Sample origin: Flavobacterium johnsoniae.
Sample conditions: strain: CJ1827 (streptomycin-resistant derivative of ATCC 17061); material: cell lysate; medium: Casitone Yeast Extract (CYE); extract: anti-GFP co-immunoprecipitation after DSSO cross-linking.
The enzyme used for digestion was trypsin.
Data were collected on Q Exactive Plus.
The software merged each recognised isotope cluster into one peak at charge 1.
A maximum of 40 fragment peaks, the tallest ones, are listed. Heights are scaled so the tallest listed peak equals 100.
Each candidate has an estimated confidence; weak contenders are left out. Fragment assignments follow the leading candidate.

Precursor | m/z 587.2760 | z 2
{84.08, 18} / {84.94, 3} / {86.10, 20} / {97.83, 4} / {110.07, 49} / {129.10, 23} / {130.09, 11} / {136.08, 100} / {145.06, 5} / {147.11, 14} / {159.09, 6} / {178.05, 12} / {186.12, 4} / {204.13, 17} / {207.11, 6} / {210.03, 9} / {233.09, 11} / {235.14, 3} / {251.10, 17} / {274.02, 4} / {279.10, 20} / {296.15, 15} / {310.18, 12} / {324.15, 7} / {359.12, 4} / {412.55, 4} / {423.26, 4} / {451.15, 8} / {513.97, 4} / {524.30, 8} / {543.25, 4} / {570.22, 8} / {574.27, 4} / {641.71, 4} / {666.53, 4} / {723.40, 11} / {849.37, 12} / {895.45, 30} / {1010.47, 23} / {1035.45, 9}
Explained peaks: 147.11 is y1 +K, 310.18 is y2 +Y, 423.26 is y3 +I, 524.30 is y4 +T, 723.40 is y6 +AQ, 895.45 is y7 +D[+57.0215], 1010.47 is y8 +D, 279.10 is b2 +YD, 451.15 is b3 +D[+57.0215], 129.10 is y1-H2O, 130.09 is y1-NH3, 251.10 is a2, 359.12 is int DD[+57.0215]A, 84.08 is Imm-K-NH3, 86.10 is Imm-L/I, 136.08 is Imm-Y
Match: YDD[+57.0215]AQTIYK (0.90)
Mods: carbamidomethylation on D3
Formula: C52H76N12O19
Error: +2.1 ppm
Intensity explained: 61%
Protein: Starch-binding associating with outer membrane (SAMN05444388_103394, A0A1M5LA70)
Species: Flavobacterium johnsoniae
Order taken from the database: A4-Q5